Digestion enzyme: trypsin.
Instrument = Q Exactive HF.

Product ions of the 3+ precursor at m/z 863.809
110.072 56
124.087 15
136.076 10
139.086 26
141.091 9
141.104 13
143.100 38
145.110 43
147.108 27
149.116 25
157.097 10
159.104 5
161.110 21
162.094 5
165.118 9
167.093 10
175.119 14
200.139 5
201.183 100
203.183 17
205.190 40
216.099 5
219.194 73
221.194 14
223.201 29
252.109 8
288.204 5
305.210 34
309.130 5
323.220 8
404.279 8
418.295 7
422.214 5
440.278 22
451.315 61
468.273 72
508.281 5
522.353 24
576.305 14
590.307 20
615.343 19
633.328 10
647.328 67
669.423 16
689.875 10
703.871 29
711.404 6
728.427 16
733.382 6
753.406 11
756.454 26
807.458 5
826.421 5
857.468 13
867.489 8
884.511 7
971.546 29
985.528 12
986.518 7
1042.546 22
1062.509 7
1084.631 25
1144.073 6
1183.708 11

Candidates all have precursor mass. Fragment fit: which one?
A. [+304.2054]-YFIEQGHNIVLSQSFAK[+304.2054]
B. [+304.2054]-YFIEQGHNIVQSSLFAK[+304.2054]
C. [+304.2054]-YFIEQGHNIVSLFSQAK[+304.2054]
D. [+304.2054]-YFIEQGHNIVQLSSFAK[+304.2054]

A, peptide [+304.2054]-YFIEQGHNIVLSQSFAK[+304.2054]. b and y ions matched in the spectrum: 18 for A, 15 for B, 15 for C and 16 for D.

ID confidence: almost certain
Peak identities: 451.315 is y1 +K[+304.2054], 522.353 is y2 +A, 669.423 is y3 +F, 756.454 is y4 +S, 884.511 is y5 +Q, 971.546 is y6 +S, 1084.631 is y7 +L, 1183.708 is y8 +V, 468.273 is b1 +[+304.2054]-Y, 615.343 is b2 +F, 728.427 is b3 +I, 857.468 is b4 +E, 985.528 is b5 +Q, 1042.546 is b6 +G, 590.307 is b7++ +H, 647.328 is b8++ +N, 703.871 is b9++ +I, 753.406 is b10++ +V, 867.489 is y5-NH3, 440.278 is a1, 216.099 is internal-SQ, 252.109 is internal-HN, 309.130 is internal-GHN, 422.214 is internal-GHNI, 110.072 is immonium H, 136.076 is immonium Y, 305.210 is whole tag